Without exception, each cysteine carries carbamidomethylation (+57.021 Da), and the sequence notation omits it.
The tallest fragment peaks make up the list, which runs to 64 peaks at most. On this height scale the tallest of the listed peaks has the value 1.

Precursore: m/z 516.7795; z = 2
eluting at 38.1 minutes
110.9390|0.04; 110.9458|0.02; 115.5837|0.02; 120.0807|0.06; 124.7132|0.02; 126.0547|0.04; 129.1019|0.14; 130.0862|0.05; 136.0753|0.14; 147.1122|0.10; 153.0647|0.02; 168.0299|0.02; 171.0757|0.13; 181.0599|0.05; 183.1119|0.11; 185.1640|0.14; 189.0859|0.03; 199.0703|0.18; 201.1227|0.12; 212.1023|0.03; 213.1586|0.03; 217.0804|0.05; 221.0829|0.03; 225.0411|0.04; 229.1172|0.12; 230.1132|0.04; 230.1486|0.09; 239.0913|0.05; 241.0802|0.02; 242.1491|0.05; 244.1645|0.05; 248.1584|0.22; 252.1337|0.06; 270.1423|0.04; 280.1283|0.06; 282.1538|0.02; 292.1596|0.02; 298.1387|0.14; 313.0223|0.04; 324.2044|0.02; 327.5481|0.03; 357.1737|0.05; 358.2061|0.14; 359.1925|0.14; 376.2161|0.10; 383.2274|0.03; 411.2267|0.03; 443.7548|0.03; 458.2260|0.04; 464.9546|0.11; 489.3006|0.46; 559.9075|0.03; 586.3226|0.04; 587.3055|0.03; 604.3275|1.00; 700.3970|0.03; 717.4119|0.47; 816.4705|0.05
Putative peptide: Q(deam)SVIDLQTK (high, 99%)
Modified residues: deamidation on Q1
Share of listed intensity explained: 74%
Bond coverage: 7 of 8
From protein: Coiled-coil domain-containing protein 158 (CCDC158, Q5M9N0)
Precursor neutral mass: 1031.544 Da
Peak annotations: 604.3275 [y5] | 717.4119 [y6] | 489.3006 [y4] | 248.1584 [y2] | 199.0703 [b2-18] | 359.1925 [y3-17] | 358.2061 [y3-18] | 129.1019 [y1-18] | 298.1387 [b3-18] | 185.1640 [int(VI-28)] | 201.1227 [int(ID-28)] | 229.1172 [int(ID)] | 147.1122 [y1] | 376.2161 [y3] | 230.1486 [y2-18] | 816.4705 [y7] | 242.1491 [int(LQ)] | 217.0804 [b2] | 357.1737 [int(DLQ)] | 130.0862 [y1-17] | 586.3226 [y5-18] | 230.1132 [int(QT)] | 411.2267 [b4-18] | 189.0859 [a2] | 587.3055 [y5-17] | 212.1023 [int(QT-18)] | 213.1586 [int(VI)]

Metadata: Organism of origin: Homo sapiens. Cleaved with trypsin. Note that fragmentation was by HCD.